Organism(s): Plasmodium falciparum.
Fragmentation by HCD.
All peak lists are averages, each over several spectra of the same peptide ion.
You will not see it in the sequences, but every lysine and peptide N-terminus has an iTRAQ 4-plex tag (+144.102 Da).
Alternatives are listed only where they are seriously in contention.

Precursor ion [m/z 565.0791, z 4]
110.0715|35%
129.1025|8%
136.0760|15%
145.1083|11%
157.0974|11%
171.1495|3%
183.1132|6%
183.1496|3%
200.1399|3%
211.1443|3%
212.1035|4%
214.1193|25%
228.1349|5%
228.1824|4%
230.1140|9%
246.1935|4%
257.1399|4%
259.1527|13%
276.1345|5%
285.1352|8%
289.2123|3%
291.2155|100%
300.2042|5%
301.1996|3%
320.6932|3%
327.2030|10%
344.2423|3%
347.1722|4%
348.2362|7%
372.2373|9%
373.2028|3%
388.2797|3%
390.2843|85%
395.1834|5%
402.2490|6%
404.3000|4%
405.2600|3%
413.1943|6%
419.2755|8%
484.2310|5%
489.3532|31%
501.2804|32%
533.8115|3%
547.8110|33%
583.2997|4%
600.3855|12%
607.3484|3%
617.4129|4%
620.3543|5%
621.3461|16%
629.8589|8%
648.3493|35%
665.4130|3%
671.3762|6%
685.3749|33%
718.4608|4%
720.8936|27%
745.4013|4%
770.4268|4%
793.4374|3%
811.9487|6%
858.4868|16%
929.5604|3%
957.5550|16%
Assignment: NIEFPLVHFQAVTQVVK
Estimated confidence: very strong, 99%
Mods: only the fixed ones
Chemical formula: C101[13C]6H169N25[15N]2O26
Share of listed intensity explained: 79%
Stretches of unproven order: none
Fragment matches: {"110.0715": "immonium H", "145.1083": "cleaved tag", "183.1496": "int. PL-CO", "200.1399": "int. QV-CO", "211.1443": "int. PL", "212.1035": "int. TQ-H2O", "228.1349": "int. QV", "230.1140": "int. TQ", "257.1399": "int. HF-CO", "259.1527": "b(1)", "276.1345": "int. FQ", "285.1352": "int. HF", "291.2155": "y(1)", "327.2030": "int. QVV", "344.2423": "a(2)", "347.1722": "int. FQA", "372.2373": "b(2)", "390.2843": "y(2)", "413.1943": "int. HFQ", "484.2310": "int. HFQA", "489.3532": "y(3)", "501.2804": "b(3)", "547.8110": "b(8)++", "600.3855": "y(4)-NH3", "617.4129": "y(4)", "620.3543": "a(4)", "621.3461": "b(9)++", "648.3493": "b(4)", "685.3749": "b(10)++", "718.4608": "y(5)", "720.8936": "b(11)++", "745.4013": "b(5)", "770.4268": "b(12)++", "811.9487": "b(13)-H2O++", "858.4868": "b(6)", "929.5604": "a(7)", "957.5550": "b(7)"}